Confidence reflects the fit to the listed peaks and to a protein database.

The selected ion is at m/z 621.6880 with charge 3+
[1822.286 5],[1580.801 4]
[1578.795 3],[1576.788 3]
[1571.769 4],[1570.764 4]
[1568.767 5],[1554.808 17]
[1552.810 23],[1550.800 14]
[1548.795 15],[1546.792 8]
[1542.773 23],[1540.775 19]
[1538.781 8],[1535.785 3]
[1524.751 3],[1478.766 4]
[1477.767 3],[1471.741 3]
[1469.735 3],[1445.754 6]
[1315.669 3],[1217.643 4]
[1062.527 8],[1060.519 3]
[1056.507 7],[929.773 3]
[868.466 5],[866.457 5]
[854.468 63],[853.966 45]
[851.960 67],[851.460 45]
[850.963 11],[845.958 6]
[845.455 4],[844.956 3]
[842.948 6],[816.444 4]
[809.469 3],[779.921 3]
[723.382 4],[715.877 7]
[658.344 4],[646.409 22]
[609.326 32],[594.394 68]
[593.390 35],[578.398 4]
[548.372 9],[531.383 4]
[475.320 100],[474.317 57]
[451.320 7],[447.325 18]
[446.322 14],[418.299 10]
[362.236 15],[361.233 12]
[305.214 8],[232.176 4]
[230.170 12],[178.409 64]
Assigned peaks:
451.320 y1+ +K[TMTpro]
548.372 y2+ +P
1217.643 y7+
609.326 y7++
1445.754 y9+ +LD
723.382 y9++
418.299 b1+ +[TMTpro]-L
531.383 b2+ +L
646.409 b3+ +D
809.469 b4+ +Y
305.214 whole tag
Best candidate: [TMTpro]-LLDYLQENPK[TMTpro] with a sodium ion in place of a proton (+21.982 Da); the site is not settled (possible, 40%)

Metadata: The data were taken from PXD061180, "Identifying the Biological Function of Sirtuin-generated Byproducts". The biological material was derived from Homo sapiens. Recorded for this sample: strain: HCT116; material: cell lysate; extract: soluble fraction after 48-58 °C heat gradient; multiplexed treatments: water control, O-acetyl-ADP-ribose, ADP-ribose, nicotinamide, NAD, AMP (1 mM each). Digestion was done with trypsin. The peptide ions were fragmented by HCD; the mass spectrometer was Orbitrap Fusion Lumos.